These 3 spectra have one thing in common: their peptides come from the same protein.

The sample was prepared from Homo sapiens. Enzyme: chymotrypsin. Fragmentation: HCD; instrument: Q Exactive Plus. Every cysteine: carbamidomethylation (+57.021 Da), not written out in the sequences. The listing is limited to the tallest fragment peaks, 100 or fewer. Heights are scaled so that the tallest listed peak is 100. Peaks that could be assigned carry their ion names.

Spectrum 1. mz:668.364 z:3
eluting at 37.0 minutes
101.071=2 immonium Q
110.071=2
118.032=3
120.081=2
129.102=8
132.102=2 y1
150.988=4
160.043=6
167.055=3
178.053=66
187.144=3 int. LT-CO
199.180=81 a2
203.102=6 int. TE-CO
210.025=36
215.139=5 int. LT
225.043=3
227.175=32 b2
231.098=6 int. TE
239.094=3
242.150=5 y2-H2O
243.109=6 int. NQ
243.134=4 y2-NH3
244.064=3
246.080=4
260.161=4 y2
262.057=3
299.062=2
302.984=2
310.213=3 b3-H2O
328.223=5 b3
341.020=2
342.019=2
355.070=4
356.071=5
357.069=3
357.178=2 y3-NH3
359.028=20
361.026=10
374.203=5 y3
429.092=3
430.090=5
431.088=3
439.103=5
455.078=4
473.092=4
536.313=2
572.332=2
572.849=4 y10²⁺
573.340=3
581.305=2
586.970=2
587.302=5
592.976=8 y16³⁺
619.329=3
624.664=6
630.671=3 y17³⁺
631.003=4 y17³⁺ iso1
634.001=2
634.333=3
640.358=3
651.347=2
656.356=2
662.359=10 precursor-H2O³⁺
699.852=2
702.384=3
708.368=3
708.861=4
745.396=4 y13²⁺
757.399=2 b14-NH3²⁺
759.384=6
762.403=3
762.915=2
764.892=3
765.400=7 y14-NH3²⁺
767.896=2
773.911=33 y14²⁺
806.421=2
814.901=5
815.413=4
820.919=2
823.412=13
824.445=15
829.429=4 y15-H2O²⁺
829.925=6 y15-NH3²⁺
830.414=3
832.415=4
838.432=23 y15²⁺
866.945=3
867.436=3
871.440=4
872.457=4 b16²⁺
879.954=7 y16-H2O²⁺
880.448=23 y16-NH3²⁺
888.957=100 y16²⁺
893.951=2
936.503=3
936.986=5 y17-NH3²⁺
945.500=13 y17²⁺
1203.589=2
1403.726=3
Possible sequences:
- LLTEGSEEKRSAKTVNQL: 99%

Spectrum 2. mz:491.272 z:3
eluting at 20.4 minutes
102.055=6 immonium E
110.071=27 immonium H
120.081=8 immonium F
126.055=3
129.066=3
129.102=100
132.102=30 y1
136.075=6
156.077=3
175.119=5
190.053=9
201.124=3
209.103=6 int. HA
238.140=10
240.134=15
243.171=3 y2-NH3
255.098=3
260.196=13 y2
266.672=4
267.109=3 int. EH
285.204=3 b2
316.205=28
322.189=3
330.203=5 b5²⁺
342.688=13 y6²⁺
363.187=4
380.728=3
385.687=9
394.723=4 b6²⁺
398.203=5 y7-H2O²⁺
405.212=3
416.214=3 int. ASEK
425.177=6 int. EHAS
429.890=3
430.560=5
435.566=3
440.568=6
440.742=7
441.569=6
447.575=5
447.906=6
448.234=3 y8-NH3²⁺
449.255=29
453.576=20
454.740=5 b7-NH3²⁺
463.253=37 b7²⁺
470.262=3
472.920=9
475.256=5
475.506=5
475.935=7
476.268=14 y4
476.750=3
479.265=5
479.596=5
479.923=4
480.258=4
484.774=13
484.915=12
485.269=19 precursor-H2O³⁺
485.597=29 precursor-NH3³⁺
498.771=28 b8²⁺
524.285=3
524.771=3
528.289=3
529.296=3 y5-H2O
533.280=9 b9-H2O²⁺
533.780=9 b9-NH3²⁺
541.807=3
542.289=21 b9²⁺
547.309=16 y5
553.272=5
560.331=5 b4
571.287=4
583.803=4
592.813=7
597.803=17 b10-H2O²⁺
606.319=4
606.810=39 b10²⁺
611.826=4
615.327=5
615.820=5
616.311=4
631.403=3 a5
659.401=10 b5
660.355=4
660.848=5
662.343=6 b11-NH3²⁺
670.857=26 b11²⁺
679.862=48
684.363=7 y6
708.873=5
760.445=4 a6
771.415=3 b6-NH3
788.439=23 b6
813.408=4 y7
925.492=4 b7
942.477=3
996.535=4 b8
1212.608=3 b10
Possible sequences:
- KRQFVEHASEKL: 99%

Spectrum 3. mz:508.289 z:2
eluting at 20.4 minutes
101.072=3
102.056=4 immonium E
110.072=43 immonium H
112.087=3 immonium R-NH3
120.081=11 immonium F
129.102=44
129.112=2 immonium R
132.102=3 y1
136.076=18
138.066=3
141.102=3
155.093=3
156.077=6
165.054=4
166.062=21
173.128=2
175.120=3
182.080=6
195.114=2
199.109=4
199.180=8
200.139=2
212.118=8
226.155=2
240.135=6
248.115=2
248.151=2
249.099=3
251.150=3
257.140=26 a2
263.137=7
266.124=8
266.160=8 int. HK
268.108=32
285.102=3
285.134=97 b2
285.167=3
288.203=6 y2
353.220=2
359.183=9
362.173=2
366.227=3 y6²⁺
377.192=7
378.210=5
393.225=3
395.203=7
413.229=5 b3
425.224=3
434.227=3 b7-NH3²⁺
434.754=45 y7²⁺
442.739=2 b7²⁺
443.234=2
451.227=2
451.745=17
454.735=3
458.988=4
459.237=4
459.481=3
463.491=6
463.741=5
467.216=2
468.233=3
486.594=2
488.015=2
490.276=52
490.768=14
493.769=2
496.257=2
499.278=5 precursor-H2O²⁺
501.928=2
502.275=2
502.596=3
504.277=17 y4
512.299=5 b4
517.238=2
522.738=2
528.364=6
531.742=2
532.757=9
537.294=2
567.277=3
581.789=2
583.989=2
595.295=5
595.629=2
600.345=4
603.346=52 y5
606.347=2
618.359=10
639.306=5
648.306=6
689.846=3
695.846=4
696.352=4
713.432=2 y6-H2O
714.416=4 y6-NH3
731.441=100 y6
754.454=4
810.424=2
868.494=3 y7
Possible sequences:
- FHKVSERL: 99%

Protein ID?
Mitofusin-2 (MFN2, O95140).

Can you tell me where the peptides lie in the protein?
LLTEGSEEKRSAKTVNQL (146-163), FHKVSERL (241-248), KRQFVEHASEKL (662-673).

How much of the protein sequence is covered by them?
The peptides cover 38 of the 757 residues, i.e. 5%.